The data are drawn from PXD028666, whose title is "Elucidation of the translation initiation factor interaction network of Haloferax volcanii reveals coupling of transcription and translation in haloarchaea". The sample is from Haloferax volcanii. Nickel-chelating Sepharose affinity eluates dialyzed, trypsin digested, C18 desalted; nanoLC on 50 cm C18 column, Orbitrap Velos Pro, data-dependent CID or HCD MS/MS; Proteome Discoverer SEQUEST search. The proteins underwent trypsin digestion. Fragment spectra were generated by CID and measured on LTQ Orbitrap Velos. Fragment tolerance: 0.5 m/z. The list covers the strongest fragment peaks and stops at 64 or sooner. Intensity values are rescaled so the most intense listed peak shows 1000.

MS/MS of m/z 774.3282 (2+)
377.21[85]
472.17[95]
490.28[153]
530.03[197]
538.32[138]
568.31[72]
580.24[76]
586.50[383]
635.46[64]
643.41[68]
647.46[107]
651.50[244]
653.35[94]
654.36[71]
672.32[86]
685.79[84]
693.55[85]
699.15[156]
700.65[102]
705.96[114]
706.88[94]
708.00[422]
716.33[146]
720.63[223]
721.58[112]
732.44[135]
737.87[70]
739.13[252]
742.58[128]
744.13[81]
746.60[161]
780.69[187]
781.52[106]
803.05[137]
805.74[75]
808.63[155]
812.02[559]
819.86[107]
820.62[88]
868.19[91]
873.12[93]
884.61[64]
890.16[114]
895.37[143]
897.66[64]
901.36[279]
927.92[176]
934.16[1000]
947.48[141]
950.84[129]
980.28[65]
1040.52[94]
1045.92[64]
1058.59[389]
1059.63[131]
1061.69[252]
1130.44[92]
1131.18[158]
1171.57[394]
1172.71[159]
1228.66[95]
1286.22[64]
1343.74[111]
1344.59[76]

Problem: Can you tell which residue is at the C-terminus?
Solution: That is aspartate (D).

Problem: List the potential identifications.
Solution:
1) HAEAELEDYLGDAD 99%

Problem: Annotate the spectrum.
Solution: y_4 = 377.21 | y_5 = 490.28 | b_5 = 538.32 | b_10++ = 586.50 | y_6-H2O = 635.46 | b_6 = 651.50 | y_6 = 653.35 | b_13++ = 708.00 | b_8 = 895.37 | y_8 = 897.66 | b_9-H2O = 1040.52 | b_9 = 1058.59 | b_9 13C = 1059.63 | b_10 = 1171.57 | b_10 13C = 1172.71 | b_11 = 1228.66 | b_12 = 1343.74 | b_12 13C = 1344.59

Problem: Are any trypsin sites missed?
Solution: It has none.

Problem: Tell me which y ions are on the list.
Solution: y4, y5, y6 and y8.

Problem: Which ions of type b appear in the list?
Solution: b5, b6, b8, b9, b10, b11, b12 and b13.